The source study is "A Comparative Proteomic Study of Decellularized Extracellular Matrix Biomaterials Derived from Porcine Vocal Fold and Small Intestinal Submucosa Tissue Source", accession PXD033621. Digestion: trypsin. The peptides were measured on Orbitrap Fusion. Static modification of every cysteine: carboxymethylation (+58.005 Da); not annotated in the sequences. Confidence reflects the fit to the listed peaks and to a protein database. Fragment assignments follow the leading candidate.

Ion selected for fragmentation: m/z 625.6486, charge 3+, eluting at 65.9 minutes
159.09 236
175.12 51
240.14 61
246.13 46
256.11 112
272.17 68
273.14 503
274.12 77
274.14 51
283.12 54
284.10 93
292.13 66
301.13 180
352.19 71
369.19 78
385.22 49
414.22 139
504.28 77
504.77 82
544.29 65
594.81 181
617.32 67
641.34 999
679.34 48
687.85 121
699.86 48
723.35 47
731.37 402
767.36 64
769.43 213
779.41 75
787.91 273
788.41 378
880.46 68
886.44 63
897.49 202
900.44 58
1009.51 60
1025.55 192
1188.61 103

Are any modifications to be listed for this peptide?
None to report.

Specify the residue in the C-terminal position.
Arginine (R).

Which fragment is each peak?
imm. W 159.09; y1 175.12; int. SW-CO 246.13; int. SW-H2O 256.11; y2 272.17; a2 273.14; int. SW 274.12; b2-H2O 283.12; b2-NH3 284.10; int. YQ 292.13; b2 301.13; y7++ 385.22; b3 414.22; y9-H2O++ 504.28; y9-NH3++ 504.77; y5 544.29; y10++ 594.81; y6 641.34; y11-NH3++ 679.34; y11++ 687.85; y12++ 731.37; y7 769.43; y13-NH3++ 779.41; y13++ 787.91; y13++ M+1 788.41; y8 897.49; y9 1025.55; y10 1188.61

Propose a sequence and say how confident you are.
NWLSWYQQKPGQSPR [99%]

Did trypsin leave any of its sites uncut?
Missed sites: 0.

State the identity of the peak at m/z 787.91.
Identity of m/z 787.91: y13++ - the last 13 residues (LSWYQQKPGQSPR), charge 2+.

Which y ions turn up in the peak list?
y1, y2, y5, y6, y7, y8, y9, y10, y11, y12 and y13.